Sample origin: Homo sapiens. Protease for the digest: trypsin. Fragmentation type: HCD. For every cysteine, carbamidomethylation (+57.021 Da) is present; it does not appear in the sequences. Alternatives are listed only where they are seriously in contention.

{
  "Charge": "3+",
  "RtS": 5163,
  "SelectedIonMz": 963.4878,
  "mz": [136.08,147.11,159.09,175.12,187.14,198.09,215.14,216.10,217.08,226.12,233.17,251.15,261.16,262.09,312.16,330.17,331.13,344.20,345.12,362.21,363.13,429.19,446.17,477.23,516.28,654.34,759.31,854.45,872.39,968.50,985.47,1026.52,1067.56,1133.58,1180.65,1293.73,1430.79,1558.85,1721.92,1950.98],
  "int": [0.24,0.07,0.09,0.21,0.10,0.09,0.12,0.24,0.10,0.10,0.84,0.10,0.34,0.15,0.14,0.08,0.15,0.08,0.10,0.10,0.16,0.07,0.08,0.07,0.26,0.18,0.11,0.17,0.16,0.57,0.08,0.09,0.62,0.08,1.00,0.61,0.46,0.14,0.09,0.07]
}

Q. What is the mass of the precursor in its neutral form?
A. 2887.442 Da, calculated as (m/z − 1.00728) × 3.

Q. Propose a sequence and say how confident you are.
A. FLTNM(ox)TITNDYQHLLVNSIANFFR (very high, 99%)

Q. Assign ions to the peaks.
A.
imm. Y	136.08
y(1)	175.12
int(LT-CO)	187.14
int(TN-H2O)	198.09
int(LT)	215.14
int(TN)	216.10
a(2)	233.17
int(HL)	251.15
b(2)	261.16
int(NM(ox))	262.09
int(TND)	331.13
b(3)-H2O	344.20
int(TNM(ox)-H2O)	345.12
b(3)	362.21
int(TNM(ox))	363.13
int(YQH)	429.19
y(5)	654.34
y(7)	854.45
y(8)	968.50
y(17)^2+	1026.52
y(9)	1067.56
y(19)^2+	1133.58
y(10)	1180.65
y(11)	1293.73
y(12)	1430.79
y(13)	1558.85
y(14)	1721.92
y(16)	1950.98

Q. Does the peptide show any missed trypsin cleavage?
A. The peptide contains none.

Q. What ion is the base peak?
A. The peak at m/z 1180.65 comes from y(10), that is, the last 10 residues (LVNSIANFFR), charge 1+.